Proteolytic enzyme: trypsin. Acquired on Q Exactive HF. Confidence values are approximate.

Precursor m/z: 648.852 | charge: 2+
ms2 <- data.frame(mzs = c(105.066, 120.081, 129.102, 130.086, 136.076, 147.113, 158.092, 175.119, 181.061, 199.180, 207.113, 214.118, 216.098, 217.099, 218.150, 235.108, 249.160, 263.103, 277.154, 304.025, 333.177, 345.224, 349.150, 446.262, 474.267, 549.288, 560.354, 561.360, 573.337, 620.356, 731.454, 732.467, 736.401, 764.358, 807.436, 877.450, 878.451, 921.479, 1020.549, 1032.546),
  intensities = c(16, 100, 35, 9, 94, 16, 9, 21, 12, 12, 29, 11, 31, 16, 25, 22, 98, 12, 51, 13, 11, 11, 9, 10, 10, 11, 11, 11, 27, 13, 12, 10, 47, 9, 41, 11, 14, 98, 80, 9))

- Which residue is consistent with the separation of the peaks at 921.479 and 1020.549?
  Subtraction gives 99.070, which matches the residue mass of valine (V) (99.068).

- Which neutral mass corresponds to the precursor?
  1295.689 Da, found by subtracting 1.00728 from the m/z and multiplying the difference by 2.

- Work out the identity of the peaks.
  136.076 = immonium Y | 158.092 = y1-NH3 | 175.119 = y1 | 207.113 = int. AY-CO | 214.118 = int. VN | 235.108 = int. AY | 249.160 = a2 | 277.154 = b2 | 345.224 = y3 | 349.150 = int. NAY | 474.267 = y4 | 573.337 = y5 | 736.401 = y6 | 807.436 = y7 | 921.479 = y8 | 1020.549 = y9

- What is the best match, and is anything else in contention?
  YLVNAYVEVAR, 99%

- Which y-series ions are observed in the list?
  y1, y3, y4, y5, y6, y7, y8 and y9.

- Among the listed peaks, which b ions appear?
  b2.